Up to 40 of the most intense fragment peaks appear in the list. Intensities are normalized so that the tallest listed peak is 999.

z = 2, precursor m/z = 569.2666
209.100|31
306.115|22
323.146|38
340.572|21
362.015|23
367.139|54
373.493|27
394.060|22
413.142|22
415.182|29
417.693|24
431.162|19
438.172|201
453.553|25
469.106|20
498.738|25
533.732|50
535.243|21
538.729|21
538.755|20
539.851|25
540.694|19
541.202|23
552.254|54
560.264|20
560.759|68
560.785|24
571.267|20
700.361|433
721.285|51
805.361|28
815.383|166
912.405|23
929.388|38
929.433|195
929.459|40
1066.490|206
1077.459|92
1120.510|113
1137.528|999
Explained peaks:
* 700.361 = y6
* 815.383 = y7 +D
* 929.433 = y8 +N
* 1066.490 = y9 +H
* 209.100 = b2 +AH
* 323.146 = b3 +N
* 438.172 = b4 +D
* 721.285 = b7 +PAD
* 417.693 = b8^2+ +L
* 912.405 = y8-NH3
* 306.115 = b3-NH3
* 560.264 = parent-H2O^2+
* 560.759 = parent-NH3^2+
* 1137.528 = parent
Proposed sequence: AHNDPADLER (confidence 99%)
Modifications: none | From protein: Putative 8-amino-7-oxononanoate synthase (bioF, B8GVE2) | Position in protein: 152-161 | Protein's organism: Caulobacter vibrioides | Measured neutral mass: 1136.519 Da | Cleavage: one end was not made by the enzyme

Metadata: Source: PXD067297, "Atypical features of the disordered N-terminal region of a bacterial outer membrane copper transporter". Sample organism: Caulobacter vibrioides NA1000. Conditions of this sample: strain: NA1000; medium: PYE. Peptides were generated by digestion with trypsin. Note that the instrument was timsTOF Pro.